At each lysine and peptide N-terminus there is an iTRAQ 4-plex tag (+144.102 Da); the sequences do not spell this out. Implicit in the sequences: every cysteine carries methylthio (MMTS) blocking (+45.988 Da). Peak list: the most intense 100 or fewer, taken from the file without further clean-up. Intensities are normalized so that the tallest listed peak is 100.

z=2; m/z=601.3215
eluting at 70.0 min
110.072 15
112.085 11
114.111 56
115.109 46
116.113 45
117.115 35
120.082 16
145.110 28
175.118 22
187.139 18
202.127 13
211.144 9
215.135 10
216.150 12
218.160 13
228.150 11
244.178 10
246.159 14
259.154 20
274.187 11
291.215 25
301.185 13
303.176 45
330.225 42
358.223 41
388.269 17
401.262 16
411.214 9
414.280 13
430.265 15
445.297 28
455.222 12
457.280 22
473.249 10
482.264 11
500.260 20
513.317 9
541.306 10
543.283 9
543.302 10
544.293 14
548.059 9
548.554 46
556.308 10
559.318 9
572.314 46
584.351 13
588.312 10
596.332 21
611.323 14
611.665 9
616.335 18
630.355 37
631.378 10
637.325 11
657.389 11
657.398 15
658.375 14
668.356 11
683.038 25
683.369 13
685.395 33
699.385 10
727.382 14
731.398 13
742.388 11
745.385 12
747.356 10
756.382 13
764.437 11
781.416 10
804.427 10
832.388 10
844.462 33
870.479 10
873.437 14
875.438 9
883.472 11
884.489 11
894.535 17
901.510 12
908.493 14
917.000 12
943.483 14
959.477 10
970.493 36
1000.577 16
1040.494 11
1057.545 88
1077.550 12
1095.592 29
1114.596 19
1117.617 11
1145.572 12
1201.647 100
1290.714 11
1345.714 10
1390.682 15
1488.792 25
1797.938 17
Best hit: GGVVDIVDGAR (probable, 90%)
Molecular formula: C48[13C]3H88N15[15N]O17
Calculated monoisotopic mass: 1200.6584 Da
Precursor mass error: -24.9 ppm
Share of listed intensity explained: 32%
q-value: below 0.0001
Protein match: DNA-directed RNA polymerase subunit beta (rpoB, B5ELX2)
Neutral mass: 1200.628 Da
Stretches of unproven order: V7-D8
Identified fragments:
114.111,reporter ion
572.314,b5
115.109,reporter ion
116.113,reporter ion
303.176,y3
330.225,a3
358.223,b3
630.355,y6
117.115,reporter ion
844.462,y8
685.395,b6
145.110,tag ion
175.118,y1
457.280,b4
259.154,b2
727.382,y7-H2O
246.159,y2
202.127,b1
745.385,y7
112.085,imm. R-NH3

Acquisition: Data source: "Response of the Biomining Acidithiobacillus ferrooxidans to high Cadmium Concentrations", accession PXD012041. The specimen is from Acidithiobacillus ferrooxidans ATCC 53993. Recorded for this sample: strain: ATCC 53993; material: cells; itraq mix: control (114), adapted to 100 mM CdSO4 (115), 60 min shock in 75 mM CdSO4 (116). Proteolytic enzyme: trypsin. MS/MS acquired on TripleTOF 5600.